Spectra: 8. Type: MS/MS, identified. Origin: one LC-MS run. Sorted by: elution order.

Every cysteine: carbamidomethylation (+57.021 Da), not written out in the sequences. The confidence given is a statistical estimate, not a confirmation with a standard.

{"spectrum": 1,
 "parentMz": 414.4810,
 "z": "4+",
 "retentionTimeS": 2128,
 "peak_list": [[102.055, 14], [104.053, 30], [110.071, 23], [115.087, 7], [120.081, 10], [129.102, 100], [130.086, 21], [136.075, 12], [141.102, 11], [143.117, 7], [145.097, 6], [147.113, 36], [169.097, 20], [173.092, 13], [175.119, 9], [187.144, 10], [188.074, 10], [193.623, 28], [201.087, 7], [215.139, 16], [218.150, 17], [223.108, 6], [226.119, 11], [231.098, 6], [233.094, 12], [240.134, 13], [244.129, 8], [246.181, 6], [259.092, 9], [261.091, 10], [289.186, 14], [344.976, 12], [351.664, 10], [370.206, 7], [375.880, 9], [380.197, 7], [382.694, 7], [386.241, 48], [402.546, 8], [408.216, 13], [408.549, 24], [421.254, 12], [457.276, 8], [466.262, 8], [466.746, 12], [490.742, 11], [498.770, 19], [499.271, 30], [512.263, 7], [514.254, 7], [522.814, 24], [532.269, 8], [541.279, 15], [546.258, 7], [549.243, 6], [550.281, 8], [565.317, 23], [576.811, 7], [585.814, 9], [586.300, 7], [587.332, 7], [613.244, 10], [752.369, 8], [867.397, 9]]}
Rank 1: EEVKKETPASVAPAAK (90%)
Calculated monoisotopic mass: 1653.8938 Da
From protein: Translation initiation factor IF-2 (infB, A0A415NFG4)
Residues: 206-221
Protein's organism: Bacteroides intestinalis
Fragment annotation: 129.10 [y1-18]; 386.24 [y4]; 147.11 [y1]; 193.62 [y4^2+]; 130.09 [y1-17]; 218.15 [y2]; 541.28 [b10-18^2+]; 102.06 [a1]; 289.19 [y3]; 240.13 [APA internal]; 259.09 [b2]; 457.28 [y5]; 550.28 [b10^2+]; 576.81 [y12-17^2+]; 145.10 [y3^2+]; 231.10 [a2]

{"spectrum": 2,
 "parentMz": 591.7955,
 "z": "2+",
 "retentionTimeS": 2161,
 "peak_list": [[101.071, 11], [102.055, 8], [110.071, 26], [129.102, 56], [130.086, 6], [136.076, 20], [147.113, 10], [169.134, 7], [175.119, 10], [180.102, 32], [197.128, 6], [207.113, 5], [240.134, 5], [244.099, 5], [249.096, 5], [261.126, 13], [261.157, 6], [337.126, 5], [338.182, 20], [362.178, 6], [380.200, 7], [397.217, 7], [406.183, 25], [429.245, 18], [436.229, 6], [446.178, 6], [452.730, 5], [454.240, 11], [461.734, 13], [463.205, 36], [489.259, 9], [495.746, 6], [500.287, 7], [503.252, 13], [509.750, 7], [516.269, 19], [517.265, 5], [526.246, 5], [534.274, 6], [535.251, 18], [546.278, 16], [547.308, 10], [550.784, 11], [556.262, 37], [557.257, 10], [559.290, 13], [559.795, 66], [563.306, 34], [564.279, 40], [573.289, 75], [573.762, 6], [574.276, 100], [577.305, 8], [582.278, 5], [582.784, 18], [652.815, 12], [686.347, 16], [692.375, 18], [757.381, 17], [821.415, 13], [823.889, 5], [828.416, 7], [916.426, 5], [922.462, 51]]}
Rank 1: LM[+15.9949]TEKPEYR (99%)
Calculated monoisotopic mass: 1181.5751 Da
Fragment annotation: 559.80 [precursor-64^2+]; 922.46 [y7]; 564.28 [y4]; 136.08 [Imm-Y]; 338.18 [y2]; 535.25 [y8^2+]; 692.38 [y5]; 582.78 [precursor-18^2+]; 503.25 [y8-64^2+]; 261.13 [b2]; 461.73 [y7^2+]; 821.42 [y6]; 175.12 [y1]; 102.06 [Imm-E]; 362.18 [b3]; 197.13 [b2-64]; 452.73 [y7-18^2+]; 526.25 [y8-18^2+]
Another precursor seems to contribute: KAEKVDM[+15.9949]EAAGEAPANK, 3+, precursor 592.29. Ions: 147.11 [y1]; 261.16 [y2]; 429.25 [y4]; 686.35 [y7]; 757.38 [y8]; 828.42 [y9]

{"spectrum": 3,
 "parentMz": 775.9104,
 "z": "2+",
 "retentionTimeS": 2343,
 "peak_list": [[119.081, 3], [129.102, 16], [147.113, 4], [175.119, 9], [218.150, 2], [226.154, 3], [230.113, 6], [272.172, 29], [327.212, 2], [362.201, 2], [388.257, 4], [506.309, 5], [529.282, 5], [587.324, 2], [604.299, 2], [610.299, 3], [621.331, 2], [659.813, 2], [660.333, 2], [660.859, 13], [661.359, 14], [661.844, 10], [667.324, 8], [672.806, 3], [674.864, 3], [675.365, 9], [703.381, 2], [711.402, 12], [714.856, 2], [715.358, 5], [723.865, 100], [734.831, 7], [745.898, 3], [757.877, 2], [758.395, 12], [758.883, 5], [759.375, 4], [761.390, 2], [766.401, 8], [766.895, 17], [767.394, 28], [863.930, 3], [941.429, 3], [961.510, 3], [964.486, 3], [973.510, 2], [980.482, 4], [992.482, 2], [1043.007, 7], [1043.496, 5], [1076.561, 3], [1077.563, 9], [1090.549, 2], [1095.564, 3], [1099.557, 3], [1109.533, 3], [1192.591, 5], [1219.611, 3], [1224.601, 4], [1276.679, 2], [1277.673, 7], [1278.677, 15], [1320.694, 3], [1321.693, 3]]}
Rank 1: GLRGGHSGLEINQGR (90%)
Calculated monoisotopic mass: 1549.8073 Da
Fragment annotation: 767.39 [precursor-17^2+]; 766.90 [precursor-18^2+]; 1077.56 [b11]; 175.12 [y1]; 1224.60 [y12]; 964.49 [b10]; 660.33 [b13^2+]; 587.32 [y5]; 604.30 [y12-17^2+]; 327.21 [b3]; 973.51 [y9]

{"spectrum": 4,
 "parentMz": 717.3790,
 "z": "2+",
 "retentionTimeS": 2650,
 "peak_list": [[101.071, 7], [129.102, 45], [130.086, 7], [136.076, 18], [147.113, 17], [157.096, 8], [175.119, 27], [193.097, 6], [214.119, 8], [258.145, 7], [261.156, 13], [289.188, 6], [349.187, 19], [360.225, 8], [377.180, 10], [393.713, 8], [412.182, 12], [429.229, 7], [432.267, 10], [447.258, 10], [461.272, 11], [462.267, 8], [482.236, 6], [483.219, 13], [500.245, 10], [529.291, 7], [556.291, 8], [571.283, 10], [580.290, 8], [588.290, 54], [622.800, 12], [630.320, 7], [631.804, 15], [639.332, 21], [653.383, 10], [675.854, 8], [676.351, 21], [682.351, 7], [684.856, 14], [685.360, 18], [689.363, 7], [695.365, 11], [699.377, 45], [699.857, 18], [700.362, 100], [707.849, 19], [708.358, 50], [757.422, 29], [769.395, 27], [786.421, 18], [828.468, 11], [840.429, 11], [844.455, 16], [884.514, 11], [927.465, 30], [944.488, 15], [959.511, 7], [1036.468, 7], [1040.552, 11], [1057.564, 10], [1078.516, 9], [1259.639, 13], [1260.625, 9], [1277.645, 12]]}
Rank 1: GVGYLSAPQETRR (99%)
Calculated monoisotopic mass: 1432.7423 Da
Fragment annotation: 129.10 [a2]; 927.47 [y8-17]; 175.12 [y1]; 769.40 [y6-17]; 639.33 [y11^2+]; 349.19 [a4]; 136.08 [Imm-Y]; 786.42 [y6]; 944.49 [y8]; 1259.64 [b12]; 1277.65 [y11]; 1040.55 [y9-17]; 840.43 [y7-17]; 377.18 [b4]; 432.27 [y3]; 1057.56 [y9]; 1260.63 [y11-17]; 157.10 [b2]; 393.71 [y6^2+]; 214.12 [b3]; 630.32 [b12^2+]; 429.23 [y7^2+]; 529.29 [y9^2+]; 101.07 [Imm-Q]; 689.36 [y5]

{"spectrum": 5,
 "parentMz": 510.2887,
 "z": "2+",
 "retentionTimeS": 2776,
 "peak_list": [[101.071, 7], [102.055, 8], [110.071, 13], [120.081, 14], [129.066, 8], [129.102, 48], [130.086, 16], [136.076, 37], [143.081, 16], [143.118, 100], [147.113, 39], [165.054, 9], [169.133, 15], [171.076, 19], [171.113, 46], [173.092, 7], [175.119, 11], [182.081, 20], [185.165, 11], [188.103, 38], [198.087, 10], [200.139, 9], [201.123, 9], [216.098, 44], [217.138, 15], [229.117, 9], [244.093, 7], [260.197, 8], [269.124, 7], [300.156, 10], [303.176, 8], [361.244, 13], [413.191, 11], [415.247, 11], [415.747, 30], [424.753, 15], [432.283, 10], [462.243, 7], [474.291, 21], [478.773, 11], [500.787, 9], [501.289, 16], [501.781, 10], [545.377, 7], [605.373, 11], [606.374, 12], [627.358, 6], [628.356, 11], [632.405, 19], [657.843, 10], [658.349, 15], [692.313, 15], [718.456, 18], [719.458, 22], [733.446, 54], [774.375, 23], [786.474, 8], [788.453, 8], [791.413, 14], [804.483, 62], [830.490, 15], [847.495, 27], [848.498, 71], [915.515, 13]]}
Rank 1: NTATSLATIK (99%)
Calculated monoisotopic mass: 1018.5659 Da
Fragment annotation: 804.48 [y8]; 733.45 [y7]; 129.10 [y1-18]; 216.10 [b2]; 147.11 [y1]; 188.10 [a2]; 632.41 [y6]; 130.09 [y1-17]; 501.29 [precursor-18^2+]; 361.24 [y3]; 198.09 [b2-18]; 501.78 [precursor-17^2+]; 432.28 [y4]; 786.47 [y8-18]; 260.20 [y2]; 269.12 [b3-18]

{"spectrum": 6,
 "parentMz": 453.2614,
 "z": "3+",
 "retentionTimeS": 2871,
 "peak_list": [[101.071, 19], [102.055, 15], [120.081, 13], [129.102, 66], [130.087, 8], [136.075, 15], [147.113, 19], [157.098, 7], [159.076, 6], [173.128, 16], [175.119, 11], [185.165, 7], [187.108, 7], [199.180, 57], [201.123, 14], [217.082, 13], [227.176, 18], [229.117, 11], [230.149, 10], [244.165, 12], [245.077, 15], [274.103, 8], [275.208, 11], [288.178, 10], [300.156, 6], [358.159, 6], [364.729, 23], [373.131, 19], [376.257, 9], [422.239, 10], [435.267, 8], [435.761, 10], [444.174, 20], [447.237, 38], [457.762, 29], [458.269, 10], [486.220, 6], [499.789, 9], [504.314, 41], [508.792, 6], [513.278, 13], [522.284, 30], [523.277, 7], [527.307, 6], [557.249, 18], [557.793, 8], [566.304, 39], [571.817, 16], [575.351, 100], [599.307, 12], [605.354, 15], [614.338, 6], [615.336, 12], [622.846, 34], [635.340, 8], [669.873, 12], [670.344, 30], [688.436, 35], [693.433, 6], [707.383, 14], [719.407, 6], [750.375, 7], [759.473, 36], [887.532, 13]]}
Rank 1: ILDEQAIAGATKK (99%)
Calculated monoisotopic mass: 1356.7613 Da
Fragment annotation: 575.35 [y6]; 129.10 [y1-18]; 199.18 [a2]; 504.31 [y5]; 566.30 [y11^2+]; 759.47 [y8]; 688.44 [y7]; 622.85 [y12^2+]; 670.34 [b6]; 444.17 [DEQA internal]; 147.11 [y1]; 101.07 [Imm-Q]; 227.18 [b2]; 102.06 [Imm-E]; 245.08 [DE internal]; 201.12 [LD-28 internal]; 217.08 [DE-28 internal]; 887.53 [y9]; 599.31 [b5]; 229.12 [LD internal]; 275.21 [y2]; 288.18 [y6^2+]; 230.15 [TK internal]; 435.76 [y9-17^2+]; 499.79 [y10-18^2+]; 376.26 [y3]; 435.27 [y9-18^2+]; 130.09 [y1-17]; 557.79 [y11-17^2+]; 508.79 [y10^2+]; 486.22 [LDEQ internal]; 358.16 [LDE internal]; 614.34 [y12-17^2+]

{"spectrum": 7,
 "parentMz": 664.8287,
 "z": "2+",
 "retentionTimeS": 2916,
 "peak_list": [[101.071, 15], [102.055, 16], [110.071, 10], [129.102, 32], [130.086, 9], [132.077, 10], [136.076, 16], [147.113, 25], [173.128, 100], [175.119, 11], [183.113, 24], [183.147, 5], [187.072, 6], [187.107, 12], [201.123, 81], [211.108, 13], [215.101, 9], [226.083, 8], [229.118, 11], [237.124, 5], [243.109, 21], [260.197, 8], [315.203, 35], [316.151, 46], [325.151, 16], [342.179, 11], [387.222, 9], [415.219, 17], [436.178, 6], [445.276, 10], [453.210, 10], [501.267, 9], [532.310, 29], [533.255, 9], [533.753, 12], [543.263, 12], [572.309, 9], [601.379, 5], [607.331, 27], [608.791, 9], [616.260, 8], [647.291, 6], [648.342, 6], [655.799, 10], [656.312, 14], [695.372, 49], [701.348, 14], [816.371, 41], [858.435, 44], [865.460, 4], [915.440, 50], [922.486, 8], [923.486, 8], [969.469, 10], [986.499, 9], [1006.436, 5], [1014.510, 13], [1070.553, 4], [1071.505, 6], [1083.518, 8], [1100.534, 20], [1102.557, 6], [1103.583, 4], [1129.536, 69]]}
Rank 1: EVNQYYSGQLK (99%)
Calculated monoisotopic mass: 1327.6408 Da
Fragment annotation: 201.12 [a2]; 695.37 [y6]; 858.44 [y7]; 129.10 [y1-18]; 532.31 [y5]; 147.11 [y1]; 1100.53 [y9]; 136.08 [Imm-Y]; 325.15 [b3-18]; 102.06 [a1]; 101.07 [Imm-Q]; 656.31 [precursor-17^2+]; 211.11 [b2-18]; 342.18 [VNQ internal]; 229.12 [b2]; 445.28 [y4]; 453.21 [b4-18]; 969.47 [y8-17]; 130.09 [y1-17]; 986.50 [y8]; 260.20 [y2]; 1083.52 [y9-17]
Another precursor seems to contribute: TVDVVDEAGEPAK, 2+, precursor 665.33. Ions: 315.20 [y3]; 316.15 [b3]; 415.22 [b4]; 501.27 [y5]; 701.35 [y7]; 816.37 [y8]; 915.44 [y9]; 1014.51 [y10]; 1129.54 [y11]

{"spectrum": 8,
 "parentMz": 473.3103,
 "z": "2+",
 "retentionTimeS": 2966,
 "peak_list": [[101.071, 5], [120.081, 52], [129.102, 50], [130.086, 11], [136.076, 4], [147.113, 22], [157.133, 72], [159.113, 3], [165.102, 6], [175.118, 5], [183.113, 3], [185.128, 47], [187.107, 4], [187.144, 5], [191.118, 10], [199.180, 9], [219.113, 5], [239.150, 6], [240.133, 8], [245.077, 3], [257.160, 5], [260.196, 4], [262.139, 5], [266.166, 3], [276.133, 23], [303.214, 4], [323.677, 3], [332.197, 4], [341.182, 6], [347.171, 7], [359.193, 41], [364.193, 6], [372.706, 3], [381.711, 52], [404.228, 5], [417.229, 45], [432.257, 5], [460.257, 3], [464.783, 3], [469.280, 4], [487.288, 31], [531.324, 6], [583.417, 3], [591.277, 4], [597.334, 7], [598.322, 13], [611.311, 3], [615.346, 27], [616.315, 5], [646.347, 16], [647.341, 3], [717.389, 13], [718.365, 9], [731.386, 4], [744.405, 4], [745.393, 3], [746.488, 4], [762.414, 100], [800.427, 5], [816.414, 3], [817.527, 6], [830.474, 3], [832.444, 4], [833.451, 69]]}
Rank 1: KAYPILIK (90%)
Calculated monoisotopic mass: 944.6059 Da
Fragment annotation: 129.10 [y1-18]; 147.11 [y1]; 130.09 [y1-17]; 817.53 [y7]; 260.20 [y2]; 136.08 [Imm-Y]; 746.49 [y6]; 460.26 [b4]; 583.42 [y5]; 183.11 [b2-17]
Another precursor seems to contribute: AKEDFLADVEKR, 3+, precursor 474.25. Ions: 175.12 [y1]; 303.21 [y2]; 432.26 [y3]; 531.32 [y4]; 591.28 [b5]; 717.39 [y6]; 830.47 [y7]

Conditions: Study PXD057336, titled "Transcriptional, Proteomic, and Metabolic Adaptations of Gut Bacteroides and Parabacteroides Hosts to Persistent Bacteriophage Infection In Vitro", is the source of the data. Enzymatic digestion was performed using trypsin. How were the spectra acquired? On Orbitrap Exploris 480, using HCD.